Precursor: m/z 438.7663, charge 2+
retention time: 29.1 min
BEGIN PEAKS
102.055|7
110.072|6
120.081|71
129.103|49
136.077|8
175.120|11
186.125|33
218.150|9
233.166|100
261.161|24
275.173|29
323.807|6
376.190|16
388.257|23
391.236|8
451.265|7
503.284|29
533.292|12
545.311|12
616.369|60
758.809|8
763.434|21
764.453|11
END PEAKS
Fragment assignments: 218.150 y2 +KA, 275.173 y3 +G, 388.257 y4 +I, 503.284 y5 +D, 616.369 y6 +L, 763.434 y7 +F, 261.161 b2 +LF, 233.166 a2, 186.125 internal GK, 376.190 internal FLD, 120.081 imm(F)
Proposed peptide: LFLDIGKA (0.99)
Modified residues: none | Theoretical neutral mass: 875.5117 Da | Precursor error: +7.3 ppm | Explained intensity: 74% | Backbone bonds with an ion: 6 of 7 | Protein match: HTH domain protein (DEACI_1286, A0A8S0WIM2) | Protein's organism: Acididesulfobacillus acetoxydans | Observed mass: 875.518 Da | Residues whose order the peaks leave open: K7-A8

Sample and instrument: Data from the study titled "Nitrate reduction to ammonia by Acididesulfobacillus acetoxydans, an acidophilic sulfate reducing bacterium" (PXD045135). Organism(s): Acididesulfobacillus acetoxydans. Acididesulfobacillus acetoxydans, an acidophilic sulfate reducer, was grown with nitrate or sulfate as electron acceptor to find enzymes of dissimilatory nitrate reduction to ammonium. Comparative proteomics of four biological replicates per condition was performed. The proteins underwent trypsin digestion. Run on Orbitrap Exploris 480, fragmented with HCD.